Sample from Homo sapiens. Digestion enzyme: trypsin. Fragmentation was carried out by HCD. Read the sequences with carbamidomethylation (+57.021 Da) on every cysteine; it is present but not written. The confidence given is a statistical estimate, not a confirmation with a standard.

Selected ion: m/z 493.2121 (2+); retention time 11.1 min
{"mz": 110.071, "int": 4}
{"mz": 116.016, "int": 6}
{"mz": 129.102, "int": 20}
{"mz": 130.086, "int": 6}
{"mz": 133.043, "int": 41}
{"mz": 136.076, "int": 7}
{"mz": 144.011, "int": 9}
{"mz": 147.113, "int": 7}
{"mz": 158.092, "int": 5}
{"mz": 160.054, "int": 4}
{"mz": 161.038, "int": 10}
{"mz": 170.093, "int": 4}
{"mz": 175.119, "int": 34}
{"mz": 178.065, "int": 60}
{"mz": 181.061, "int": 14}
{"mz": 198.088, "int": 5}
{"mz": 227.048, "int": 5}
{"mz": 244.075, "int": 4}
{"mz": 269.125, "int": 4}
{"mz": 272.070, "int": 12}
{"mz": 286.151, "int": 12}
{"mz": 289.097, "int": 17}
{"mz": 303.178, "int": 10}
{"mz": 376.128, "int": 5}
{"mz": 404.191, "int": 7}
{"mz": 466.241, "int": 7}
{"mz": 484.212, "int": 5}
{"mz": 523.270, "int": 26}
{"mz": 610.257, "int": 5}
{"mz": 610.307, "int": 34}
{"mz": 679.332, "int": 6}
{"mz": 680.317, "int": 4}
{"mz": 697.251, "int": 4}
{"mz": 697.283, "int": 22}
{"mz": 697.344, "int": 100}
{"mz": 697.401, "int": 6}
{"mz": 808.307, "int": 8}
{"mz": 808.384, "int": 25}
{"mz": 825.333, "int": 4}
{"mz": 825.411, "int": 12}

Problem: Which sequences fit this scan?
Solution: {"CQSSGYQR": "99%"}

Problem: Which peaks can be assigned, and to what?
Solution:
* 133.04 = a1
* 175.12 = y1
* 289.10 = b2
* 286.15 = y2-NH3
* 272.07 = b2-NH3
* 303.18 = y2
* 136.08 = Imm-Y
* 404.19 = y7-H2O++
* 466.24 = y3
* 376.13 = b3
* 158.09 = y1-NH3
* 484.21 = p-H2O++

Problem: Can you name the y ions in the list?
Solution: y1, y2 and y3.